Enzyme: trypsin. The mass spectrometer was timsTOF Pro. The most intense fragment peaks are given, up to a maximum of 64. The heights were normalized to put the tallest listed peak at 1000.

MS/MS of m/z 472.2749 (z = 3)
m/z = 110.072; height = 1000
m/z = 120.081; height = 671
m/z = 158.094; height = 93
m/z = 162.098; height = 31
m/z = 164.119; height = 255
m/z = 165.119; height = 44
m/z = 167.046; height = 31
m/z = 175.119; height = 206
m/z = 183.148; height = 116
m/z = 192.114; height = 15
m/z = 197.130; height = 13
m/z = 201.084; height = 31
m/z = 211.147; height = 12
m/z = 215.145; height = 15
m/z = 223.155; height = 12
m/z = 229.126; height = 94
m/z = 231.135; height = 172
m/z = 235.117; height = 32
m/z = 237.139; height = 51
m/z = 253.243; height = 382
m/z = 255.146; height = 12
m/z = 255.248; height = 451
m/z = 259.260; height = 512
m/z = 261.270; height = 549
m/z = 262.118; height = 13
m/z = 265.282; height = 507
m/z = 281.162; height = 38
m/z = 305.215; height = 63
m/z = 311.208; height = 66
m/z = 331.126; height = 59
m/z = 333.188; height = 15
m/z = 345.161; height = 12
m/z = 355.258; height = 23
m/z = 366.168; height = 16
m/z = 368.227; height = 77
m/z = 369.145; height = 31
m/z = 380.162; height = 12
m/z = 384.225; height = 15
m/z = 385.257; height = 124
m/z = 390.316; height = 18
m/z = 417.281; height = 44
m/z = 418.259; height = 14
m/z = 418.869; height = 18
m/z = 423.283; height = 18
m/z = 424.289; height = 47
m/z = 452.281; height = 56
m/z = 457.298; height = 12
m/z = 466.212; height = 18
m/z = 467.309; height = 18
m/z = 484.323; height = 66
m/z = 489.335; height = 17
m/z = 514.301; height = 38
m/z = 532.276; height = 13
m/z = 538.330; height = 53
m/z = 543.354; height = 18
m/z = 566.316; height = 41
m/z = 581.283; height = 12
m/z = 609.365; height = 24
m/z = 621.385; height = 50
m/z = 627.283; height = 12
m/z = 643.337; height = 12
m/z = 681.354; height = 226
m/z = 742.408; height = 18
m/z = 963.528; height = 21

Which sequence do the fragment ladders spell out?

Converting the precursor at m/z 472.2749 (3+) to neutral mass gives 1413.803 Da.

The y-ion series, read from the C-terminus, with a start of 19.018 (water plus a proton):
y1 175.119: +156.101 = R
y3 385.257: +210.138 = a gap that fits L/I + P (order open)
y4 484.323: +99.066 = V
y5 621.385: +137.062 = H
y ion 963.528: +342.143 = a gap, left open
MH+ minus the last y ion: 451.28 = F with the terminal +304.21

b ladder, starting at 1.007 for a proton, read from the N-terminus:
b1 452.281: +451.274 = F with the terminal +304.21
b2 566.316: +114.035 = N
b3 681.354: +115.038 = D

Between the cleavages of b 681.354 and y 621.385, by the precursor mass: 113.08 = L/I

Partial sequence: [+304.2071]-FNDLHV[210.138]R. Each L may be isoleucine.

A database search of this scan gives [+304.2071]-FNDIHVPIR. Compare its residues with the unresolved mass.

The gap of 210.138 is PI, calculated 210.137.
Peptide mass: 1413.805 Da (calculated).

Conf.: very strong, 99%
Ions assigned: y1 = 175.119 | y3 = 385.257 | y4 = 484.323 | y5 = 621.385 | y8 = 963.528 | b1 = 452.281 | b2 = 566.316 | b3 = 681.354 | y1-NH3 = 158.094 | y3-NH3 = 368.227 | a1 = 424.289 | a2 = 538.330 | VP internal = 197.130 | imm(H) = 110.072 | imm(F) = 120.081 | tag ion = 305.215